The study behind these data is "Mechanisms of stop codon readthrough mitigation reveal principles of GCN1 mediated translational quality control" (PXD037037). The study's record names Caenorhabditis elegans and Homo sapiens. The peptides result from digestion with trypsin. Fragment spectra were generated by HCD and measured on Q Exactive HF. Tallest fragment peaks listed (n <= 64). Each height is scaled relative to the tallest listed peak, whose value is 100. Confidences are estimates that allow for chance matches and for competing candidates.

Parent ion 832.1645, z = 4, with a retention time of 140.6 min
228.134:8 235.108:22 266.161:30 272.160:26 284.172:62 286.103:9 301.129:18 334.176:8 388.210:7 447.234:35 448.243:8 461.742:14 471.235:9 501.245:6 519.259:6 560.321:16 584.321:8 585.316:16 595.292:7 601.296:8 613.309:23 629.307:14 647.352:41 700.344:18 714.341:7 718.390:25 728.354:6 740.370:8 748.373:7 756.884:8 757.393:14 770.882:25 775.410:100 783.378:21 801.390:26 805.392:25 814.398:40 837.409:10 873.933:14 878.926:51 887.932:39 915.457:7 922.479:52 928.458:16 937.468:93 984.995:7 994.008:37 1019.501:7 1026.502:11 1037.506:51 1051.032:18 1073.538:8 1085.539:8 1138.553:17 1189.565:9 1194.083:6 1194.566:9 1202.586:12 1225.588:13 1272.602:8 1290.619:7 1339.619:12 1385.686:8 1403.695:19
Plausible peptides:
* SLAFGHSTPQYTLHSFVINSTDFGASLYHK: confident
PTMs: none | Molecular formula: C153H221N39O45 | Error: +2.6 ppm | Cleavages seen: 23 of 29 | Protein match: Probable voltage-dependent anion-selective channel (vdac-1, Q21752) | Protein positions: 168-197 | Organism: Caenorhabditis elegans | Precursor neutral mass: 3324.629 Da | Order not fixed by the main ion series: S1-A3, F4-H6, P9-Q10, H29-K30
Assignments:
228.13,internal-IN
235.11,internal-SF
266.16,y2-H2O
272.16,b3
284.17,y2
301.13,internal-YH
334.18,internal-SFV
388.21,y7++
447.23,y3
461.74,y8++
471.24,internal-HSFV
501.25,internal-SLYH
519.26,y9++
560.32,y4
585.32,a6
595.29,b11++
613.31,b6
647.35,y5
700.34,b7
718.39,y6
740.37,internal-PQYTLH
757.39,y7-H2O
770.88,b14++
775.41,y7
783.38,b8-H2O
801.39,b8
805.39,b15-H2O++
814.40,b15++
878.93,b16-H2O++
887.93,b16++
922.48,y8
928.46,b17-H2O++
937.47,b17++
985.00,b18-H2O++
994.01,b18++
1019.50,y9-H2O
1026.50,b10
1037.51,y9
1051.03,b19++
1085.54,b20-H2O++
1138.55,y10
1189.57,b11
1202.59,b22++
1225.59,y11
1272.60,b12-H2O
1290.62,b12
1339.62,y12
1385.69,b13-H2O
1403.70,b13